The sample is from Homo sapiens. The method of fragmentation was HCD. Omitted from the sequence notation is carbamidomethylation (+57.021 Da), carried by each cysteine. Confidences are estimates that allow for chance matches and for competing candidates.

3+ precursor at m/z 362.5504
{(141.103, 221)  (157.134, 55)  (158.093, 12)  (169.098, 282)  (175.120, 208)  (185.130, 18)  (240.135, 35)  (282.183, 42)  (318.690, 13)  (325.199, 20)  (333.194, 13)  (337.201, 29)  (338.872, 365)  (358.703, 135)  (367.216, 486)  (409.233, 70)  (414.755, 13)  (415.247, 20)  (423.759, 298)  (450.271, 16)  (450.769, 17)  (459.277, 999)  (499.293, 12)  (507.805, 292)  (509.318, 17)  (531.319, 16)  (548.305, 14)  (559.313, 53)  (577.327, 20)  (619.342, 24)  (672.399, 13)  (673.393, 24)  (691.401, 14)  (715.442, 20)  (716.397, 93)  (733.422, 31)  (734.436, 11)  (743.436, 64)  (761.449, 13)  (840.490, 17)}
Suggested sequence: APALPARPHR [very strong]
Formula: C48H80N18O11 | Monoisotopic mass: 1084.6254 Da | Matched intensity: 93% | Measured neutral mass: 1084.629 Da | Order not fixed by the main ion series: A6-R7, P8-H9
Matched peaks:
  141.103 a2
  157.134 internal AL-CO
  158.093 y1-NH3
  169.098 b2
  175.120 y1
  185.130 internal AL
  240.135 b3
  282.183 internal PAL
  318.690 y5^2
  325.199 internal PAR
  338.872 y9^3
  358.703 y6-NH3^2
  367.216 y6^2
  409.233 y3
  415.247 y7-NH3^2
  423.759 y7^2
  450.271 b5
  450.769 y8-NH3^2
  459.277 y8^2
  499.293 y9-NH3^2
  507.805 y9^2
  548.305 y4-NH3
  559.313 internal PARPH
  619.342 y5-NH3
  716.397 y6-NH3
  733.422 y6